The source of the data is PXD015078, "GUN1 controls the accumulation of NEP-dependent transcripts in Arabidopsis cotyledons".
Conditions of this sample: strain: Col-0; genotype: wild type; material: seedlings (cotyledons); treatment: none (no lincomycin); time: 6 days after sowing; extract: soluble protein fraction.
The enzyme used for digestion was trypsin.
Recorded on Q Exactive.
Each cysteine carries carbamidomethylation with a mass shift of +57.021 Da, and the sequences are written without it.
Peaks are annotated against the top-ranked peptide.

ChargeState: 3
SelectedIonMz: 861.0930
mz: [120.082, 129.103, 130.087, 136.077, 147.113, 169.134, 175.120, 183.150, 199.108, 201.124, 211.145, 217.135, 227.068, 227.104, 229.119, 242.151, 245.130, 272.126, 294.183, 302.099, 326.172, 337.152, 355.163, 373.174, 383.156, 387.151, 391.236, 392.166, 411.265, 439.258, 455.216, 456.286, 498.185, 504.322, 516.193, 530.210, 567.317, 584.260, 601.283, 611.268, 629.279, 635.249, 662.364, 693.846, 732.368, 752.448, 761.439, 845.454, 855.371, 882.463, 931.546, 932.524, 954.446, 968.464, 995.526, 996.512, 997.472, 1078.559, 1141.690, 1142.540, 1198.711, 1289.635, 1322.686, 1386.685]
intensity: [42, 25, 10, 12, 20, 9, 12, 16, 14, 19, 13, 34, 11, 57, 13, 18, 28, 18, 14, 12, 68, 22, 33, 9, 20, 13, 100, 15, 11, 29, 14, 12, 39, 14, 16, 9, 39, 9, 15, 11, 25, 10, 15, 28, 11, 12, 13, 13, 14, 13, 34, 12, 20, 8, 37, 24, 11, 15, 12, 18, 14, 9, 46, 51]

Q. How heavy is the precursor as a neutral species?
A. 2580.257 Da [(m/z − 1.00728) × 3].

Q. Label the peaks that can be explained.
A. 120.08 [imm. F], 129.10 [y(1)-H2O], 130.09 [y(1)-NH3], 147.11 [y(1)], 227.07 [b(2)-H2O], 272.13 [int DGV], 294.18 [y(2)], 302.10 [b(3)], 326.17 [int DIP], 383.16 [b(4)-H2O], 387.15 [int DGVD], 391.24 [y(3)], 392.17 [int PFM(+15.99)], 439.26 [int IPEV], 455.22 [int DIPE], 498.19 [b(5)-H2O], 504.32 [y(4)], 516.19 [b(5)], 567.32 [int PEVLQ], 601.28 [a(6)], 611.27 [b(6)-H2O], 629.28 [b(6)], 635.25 [int PFM(+15.99)GGE], 693.85 [y(12)(2+)], 752.45 [y(6)], 855.37 [b(8)], 954.45 [b(9)], 995.53 [y(9)], 1078.56 [y(10)-CH4SO], 1289.64 [y(11)], 1322.69 [y(12)-CH4SO], 1386.69 [y(12)]

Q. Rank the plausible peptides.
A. EDGVDIPEVLQPFM(+15.99)GGETFLPFK (prob. 0.99)